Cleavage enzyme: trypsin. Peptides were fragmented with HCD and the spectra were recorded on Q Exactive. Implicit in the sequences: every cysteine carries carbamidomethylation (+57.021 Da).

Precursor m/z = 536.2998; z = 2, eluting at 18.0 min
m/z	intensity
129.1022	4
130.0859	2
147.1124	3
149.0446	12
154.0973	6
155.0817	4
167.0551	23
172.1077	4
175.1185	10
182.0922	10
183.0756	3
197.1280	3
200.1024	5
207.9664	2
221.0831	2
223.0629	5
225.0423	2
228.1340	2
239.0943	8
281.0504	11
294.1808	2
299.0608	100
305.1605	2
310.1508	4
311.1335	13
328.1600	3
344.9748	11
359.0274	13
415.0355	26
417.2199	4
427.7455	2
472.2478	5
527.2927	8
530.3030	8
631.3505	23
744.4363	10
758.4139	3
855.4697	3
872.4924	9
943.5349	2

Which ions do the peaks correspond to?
{"y1": 175.1185, "y3": 417.2199, "y4": 530.3030, "y5": 631.3505, "y6": 744.4363, "y7": 872.4924, "y8": 943.5349, "b2": 200.1024, "b3": 328.1600, "y7-NH3": 855.4697, "y7-H2O++": 427.7455, "b2-H2O": 182.0922, "b2-NH3": 183.0756, "b3-H2O": 310.1508, "b3-NH3": 311.1335, "a2": 172.1077, "precursor-H2O++": 527.2927}

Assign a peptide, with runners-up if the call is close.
{"QAQITLNQR": "near certain, 99%"}

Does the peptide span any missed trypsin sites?
There are none.

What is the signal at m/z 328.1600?
m/z 328.1600 is due to b3, that is, the first 3 residues (QAQ), charge 1+.

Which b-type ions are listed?
b2 and b3.

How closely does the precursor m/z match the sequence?
The calculated m/z is 536.2989, so the error is +1.7 ppm.